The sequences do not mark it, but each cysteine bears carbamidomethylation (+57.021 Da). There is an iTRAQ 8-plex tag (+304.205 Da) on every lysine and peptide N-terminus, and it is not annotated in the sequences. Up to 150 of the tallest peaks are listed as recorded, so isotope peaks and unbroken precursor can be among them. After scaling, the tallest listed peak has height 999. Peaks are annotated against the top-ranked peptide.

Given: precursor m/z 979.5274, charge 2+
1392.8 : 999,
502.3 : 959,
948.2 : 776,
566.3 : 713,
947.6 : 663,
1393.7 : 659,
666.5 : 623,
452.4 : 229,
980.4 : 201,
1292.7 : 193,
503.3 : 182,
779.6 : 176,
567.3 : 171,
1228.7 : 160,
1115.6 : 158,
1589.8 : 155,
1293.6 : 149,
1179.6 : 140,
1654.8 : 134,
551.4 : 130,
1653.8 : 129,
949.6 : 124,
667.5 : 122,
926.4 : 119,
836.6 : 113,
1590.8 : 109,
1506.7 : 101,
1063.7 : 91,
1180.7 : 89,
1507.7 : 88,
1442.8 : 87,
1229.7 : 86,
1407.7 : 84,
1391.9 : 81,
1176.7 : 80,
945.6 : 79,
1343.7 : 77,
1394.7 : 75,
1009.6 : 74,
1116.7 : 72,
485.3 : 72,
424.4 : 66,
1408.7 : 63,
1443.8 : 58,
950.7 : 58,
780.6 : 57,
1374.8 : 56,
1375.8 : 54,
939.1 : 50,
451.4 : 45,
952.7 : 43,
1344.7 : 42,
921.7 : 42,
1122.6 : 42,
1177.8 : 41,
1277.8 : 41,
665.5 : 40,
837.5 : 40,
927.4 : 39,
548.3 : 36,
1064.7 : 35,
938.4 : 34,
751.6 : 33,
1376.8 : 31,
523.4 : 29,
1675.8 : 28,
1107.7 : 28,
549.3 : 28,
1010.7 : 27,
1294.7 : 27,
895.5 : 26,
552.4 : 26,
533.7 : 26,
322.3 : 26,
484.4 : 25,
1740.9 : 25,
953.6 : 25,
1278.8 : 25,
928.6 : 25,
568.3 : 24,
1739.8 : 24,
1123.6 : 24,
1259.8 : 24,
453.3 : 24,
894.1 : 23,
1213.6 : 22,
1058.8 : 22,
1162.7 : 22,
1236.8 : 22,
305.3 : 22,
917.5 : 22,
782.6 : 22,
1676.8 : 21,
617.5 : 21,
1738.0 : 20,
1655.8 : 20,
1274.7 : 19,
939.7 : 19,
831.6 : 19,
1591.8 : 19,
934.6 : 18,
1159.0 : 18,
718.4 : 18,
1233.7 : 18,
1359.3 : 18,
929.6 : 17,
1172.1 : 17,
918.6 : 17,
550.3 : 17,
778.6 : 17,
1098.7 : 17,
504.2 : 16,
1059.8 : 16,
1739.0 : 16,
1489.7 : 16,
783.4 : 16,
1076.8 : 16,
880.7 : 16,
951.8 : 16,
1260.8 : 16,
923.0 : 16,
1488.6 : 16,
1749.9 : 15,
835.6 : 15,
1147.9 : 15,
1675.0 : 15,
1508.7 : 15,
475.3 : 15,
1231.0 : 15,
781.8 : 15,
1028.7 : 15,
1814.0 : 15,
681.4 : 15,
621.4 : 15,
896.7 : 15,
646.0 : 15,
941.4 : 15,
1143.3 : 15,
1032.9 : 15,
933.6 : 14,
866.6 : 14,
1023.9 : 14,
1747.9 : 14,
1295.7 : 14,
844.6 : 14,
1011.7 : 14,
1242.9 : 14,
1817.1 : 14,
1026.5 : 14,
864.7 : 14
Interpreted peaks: 322.3 y2+, 566.3 y4+, 895.5 y7+, 1009.6 y8+, 1122.6 y9+, 1179.6 y10+, 1292.7 y11+, 1407.7 y12+, 1506.7 y13+, 452.4 b1+, 551.4 b2+, 666.5 b3+, 779.6 b4+, 836.6 b5+, 949.6 b6+, 1063.7 b7+, 1176.7 b8+, 1277.8 b9+, 1392.8 b10+, 305.3 y2-NH3+, 548.3 y4-H2O+, 1259.8 b9-H2O+, 1374.8 b10-H2O+, 424.4 a1+, 523.4 a2+, 751.6 a4+, 921.7 a6+, 453.3 b1+ M+1, 552.4 b2+ M+1, 567.3 y4+ M+1, 667.5 b3+ M+1, 780.6 b4+ M+1, 837.5 b5+ M+1, 950.7 b6+ M+1, 1010.7 y8+ M+1, 1064.7 b7+ M+1, 1123.6 y9+ M+1, 1177.8 b8+ M+1, 1180.7 y10+ M+1, 1278.8 b9+ M+1, 1293.6 y11+ M+1, 1393.7 b10+ M+1, 1408.7 y12+ M+1, 1507.7 y13+ M+1
Top hit: FVDIGINLTDPM[Oxidation]FR (prob. 0.90)
Mods: oxidation on M12 | Molecular formula: C82[13C]7H140N21[15N]O25S | Precursor mass error: +6.0 ppm | Intensity explained: 49% | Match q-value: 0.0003

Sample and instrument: The sample comes from Rattus rattus. Conditions of this sample: material: INS-1E insulinoma cells; strain: INS-1E. Proteins were digested with trypsin. Instrument: LTQ Orbitrap Velos (fragmentation by CID). Fragments were measured at unit resolution, so match them within 0.5 m/z.